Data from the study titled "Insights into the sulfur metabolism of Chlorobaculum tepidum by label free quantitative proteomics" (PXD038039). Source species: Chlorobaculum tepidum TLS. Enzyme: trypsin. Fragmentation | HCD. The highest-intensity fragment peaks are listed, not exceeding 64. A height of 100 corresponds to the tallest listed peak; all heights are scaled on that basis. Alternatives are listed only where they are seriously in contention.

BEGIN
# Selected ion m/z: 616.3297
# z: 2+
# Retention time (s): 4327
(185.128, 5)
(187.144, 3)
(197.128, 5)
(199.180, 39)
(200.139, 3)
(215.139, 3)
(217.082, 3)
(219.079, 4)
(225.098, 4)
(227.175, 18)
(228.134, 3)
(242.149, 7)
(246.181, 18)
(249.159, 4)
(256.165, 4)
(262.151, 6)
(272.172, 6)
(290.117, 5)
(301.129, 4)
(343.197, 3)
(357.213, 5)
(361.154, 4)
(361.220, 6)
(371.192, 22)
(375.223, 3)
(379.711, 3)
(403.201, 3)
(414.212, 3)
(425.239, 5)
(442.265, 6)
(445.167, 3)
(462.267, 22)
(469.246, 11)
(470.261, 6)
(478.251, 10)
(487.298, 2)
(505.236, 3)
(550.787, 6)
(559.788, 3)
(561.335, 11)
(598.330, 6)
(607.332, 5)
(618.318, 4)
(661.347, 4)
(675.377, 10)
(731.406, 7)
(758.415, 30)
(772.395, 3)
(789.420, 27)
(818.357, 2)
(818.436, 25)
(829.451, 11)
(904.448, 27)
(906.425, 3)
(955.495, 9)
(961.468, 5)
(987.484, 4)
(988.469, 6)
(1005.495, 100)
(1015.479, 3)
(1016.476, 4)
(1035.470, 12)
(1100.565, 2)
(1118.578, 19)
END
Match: IYHSILNESR (0.90)
Molecular formula: C54H86N16O17
Theoretical neutral mass: 1230.6357 Da
Bond coverage: 7 of 9
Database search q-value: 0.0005
From protein: chorismate mutase (CT2224, Q8KAD9)
Order taken from the database: N7-E8, S9-R10
Peak labels:
  249.159 a2+
  262.151 y2+
  414.212 b3+
  469.246 y8-H2O++
  478.251 y8++
  505.236 y4+
  559.788 y9++
  618.318 y5+
  731.406 y6+
  818.436 y7+
  955.495 y8+
Probable second peptide in the scan: ILTDNNVTSVR [z=2] - b2+ 227.175, y3+ 361.220, y4+ 462.267, y5+ 561.335, y6+ 675.377, y7+ 789.420, y8+ 904.448, y9+ 1005.495, y10+ 1118.578